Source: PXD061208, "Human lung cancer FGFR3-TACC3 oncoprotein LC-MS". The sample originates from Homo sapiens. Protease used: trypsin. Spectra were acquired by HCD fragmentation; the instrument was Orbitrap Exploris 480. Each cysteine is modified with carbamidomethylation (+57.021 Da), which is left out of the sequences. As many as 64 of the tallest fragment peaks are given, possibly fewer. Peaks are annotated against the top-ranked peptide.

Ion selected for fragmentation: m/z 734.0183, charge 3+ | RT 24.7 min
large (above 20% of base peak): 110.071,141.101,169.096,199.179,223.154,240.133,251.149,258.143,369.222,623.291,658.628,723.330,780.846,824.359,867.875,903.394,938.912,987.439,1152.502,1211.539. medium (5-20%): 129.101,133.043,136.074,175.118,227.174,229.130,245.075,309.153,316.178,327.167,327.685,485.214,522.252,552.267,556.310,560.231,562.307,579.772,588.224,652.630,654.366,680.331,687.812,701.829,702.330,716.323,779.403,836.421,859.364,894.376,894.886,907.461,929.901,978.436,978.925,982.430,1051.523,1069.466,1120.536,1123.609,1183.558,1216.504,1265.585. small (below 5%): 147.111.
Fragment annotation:
int PA-CO	141.101
int PA	169.096
y1	175.118
a2	199.179
b2	227.174
int PAA	240.133
int PAAS	327.167
y5++	327.685
y3	369.222
y11++	579.772
y12++	623.291
y5	654.366
y20+++	658.628
y13++	687.812
y14++	723.330
y15++	780.846
y16++	824.359
y17-NH3++	859.364
y17++	867.875
y18-NH3++	894.886
y18++	903.394
y19-H2O++	929.901
y19++	938.912
y20-H2O++	978.436
y20-NH3++	978.925
y20++	987.439
Proposed sequence: LLPAASSDAESGTGSSDREPPR
How sure: very high, 99%
Not ruled out: none in contention
Backbone bonds with an ion: 13 of 21
Protein: Microtubule cross-linking factor 1 (MTCL1, Q9Y4B5)
Location: 226-247
Organism: Homo sapiens
Order not fixed by the main ion series: G12-D17, R18-E19